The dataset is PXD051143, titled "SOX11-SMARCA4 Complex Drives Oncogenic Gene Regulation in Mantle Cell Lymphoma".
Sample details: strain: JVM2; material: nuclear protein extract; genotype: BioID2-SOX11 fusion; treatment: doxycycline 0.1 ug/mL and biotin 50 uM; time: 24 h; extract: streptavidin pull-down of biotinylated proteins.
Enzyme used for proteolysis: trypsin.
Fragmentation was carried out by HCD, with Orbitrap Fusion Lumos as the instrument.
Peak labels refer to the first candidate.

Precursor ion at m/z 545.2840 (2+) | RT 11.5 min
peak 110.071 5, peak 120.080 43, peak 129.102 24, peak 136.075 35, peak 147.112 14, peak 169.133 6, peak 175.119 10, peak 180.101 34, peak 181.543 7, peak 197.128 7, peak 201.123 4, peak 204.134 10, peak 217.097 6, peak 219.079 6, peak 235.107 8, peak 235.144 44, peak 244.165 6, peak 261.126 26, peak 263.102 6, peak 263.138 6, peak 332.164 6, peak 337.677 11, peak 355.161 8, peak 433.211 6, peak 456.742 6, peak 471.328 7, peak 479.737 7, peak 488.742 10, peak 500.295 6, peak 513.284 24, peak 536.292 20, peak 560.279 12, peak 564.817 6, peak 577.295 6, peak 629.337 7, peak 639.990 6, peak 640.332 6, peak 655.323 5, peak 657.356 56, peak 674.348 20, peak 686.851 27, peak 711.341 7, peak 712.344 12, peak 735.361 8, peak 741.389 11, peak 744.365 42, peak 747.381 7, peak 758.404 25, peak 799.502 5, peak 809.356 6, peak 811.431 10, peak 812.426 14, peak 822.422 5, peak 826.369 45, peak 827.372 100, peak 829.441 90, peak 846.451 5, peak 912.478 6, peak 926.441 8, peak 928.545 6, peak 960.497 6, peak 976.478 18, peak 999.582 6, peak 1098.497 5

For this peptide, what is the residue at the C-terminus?
Lysine [K].

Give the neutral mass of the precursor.
The calculation (m/z − 1.00728) × 2 returns 1088.553 Da.

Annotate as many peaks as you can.
147.112 is y(1) | 204.134 is y(2) | 657.356 is y(6) | 758.404 is y(7) | 829.441 is y(8) | 976.478 is y(9) | 488.742 is y(9)++ | 261.126 is b(2) | 332.164 is b(3) | 433.211 is b(4) | 129.102 is y(1)-H2O | 640.332 is y(6)-NH3 | 811.431 is y(8)-H2O | 912.478 is y(9)-CH4SO | 456.742 is y(9)-CH4SO++ | 479.737 is y(9)-H2O++ | 197.128 is b(2)-CH4SO | 513.284 is prec-CH4SO++ | 355.161 is internal PEQ

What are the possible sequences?
IM(ox)ATPEQVGK (prob. 99%)
Probably mixed in: RIPGSTEAFPHQHR, charge 3, m/z 544.95; its peaks: 175.119 is y(1) | 577.295 is y(4) | 674.348 is y(5) | 741.389 is b(7) | 812.426 is b(8)